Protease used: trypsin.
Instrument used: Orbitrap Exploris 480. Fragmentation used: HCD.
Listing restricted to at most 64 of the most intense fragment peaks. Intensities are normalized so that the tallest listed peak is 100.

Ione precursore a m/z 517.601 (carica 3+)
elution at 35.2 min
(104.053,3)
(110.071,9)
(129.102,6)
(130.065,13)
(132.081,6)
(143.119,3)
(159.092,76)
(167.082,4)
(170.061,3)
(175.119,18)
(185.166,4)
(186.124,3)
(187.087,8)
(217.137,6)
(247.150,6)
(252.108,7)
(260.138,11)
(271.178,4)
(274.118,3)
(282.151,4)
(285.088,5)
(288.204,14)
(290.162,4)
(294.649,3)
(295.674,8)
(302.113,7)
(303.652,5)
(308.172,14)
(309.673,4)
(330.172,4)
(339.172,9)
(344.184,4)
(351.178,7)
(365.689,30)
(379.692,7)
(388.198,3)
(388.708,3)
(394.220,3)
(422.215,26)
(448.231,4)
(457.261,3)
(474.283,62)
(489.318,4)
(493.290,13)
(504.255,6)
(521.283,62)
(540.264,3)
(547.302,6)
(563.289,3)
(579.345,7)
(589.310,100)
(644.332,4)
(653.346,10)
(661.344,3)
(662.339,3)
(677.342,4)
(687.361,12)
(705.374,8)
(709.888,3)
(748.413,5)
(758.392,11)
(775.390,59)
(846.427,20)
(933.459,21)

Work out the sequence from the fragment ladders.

The 3+ precursor ion, m/z 517.601, has neutral mass 1549.781 Da.

The y ions, taken from the C-terminus, build up from water plus a proton (19.018):
y1 175.119: +156.101 = R
y2 288.204: +113.085 = L/I
y3 474.283: +186.079 = W
y4 589.310: +115.027 = D
y5 775.390: +186.080 = W
y6 846.427: +71.037 = A
y7 933.459: +87.032 = S
Mass difference, last y ion to MH+: 617.33 = unidentified residues

We read the b series from the N-terminus, starting from a proton (1.007):
b? 308.172: +307.165 = unidentified residues
b? 422.215: +114.043 = N
b? 521.283: +99.068 = V
b? 705.374: +184.091 = maybe P + S; order not shown

The complement of y 933.459 lies 97.05 from b 521.283: P

The steps fix <307.165>NVPSAWDWLR, where a mass stands for residues that they leave open. L is written for L/I.

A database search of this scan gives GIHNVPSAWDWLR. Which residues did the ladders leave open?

GIH accounts for the 307.165 gap (calc. 307.164).
The peptide's calculated mass is 1549.779 Da.

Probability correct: 99%
Fragment assignments:
m/z 110.071: imm H
m/z 143.119: a2
m/z 159.092: imm W
m/z 175.119: y1
m/z 252.108: HN internal
m/z 271.178: y2-17
m/z 274.118: WD-28 internal
m/z 288.204: y2
m/z 290.162: b3-18
m/z 302.113: WD internal
m/z 308.172: b3
m/z 309.673: b6(2+)
m/z 344.184: b7-18(2+)
m/z 351.178: HNV internal
m/z 388.198: y5(2+)
m/z 388.708: b8(2+)
m/z 394.220: a4
m/z 422.215: b4
m/z 448.231: HNVP internal
m/z 457.261: y3-17
m/z 474.283: y3
m/z 493.290: a5
m/z 504.255: b5-17
m/z 521.283: b5
m/z 589.310: y4
m/z 687.361: b7-18
m/z 705.374: b7
m/z 758.392: b8-18
m/z 775.390: y5
m/z 846.427: y6
m/z 933.459: y7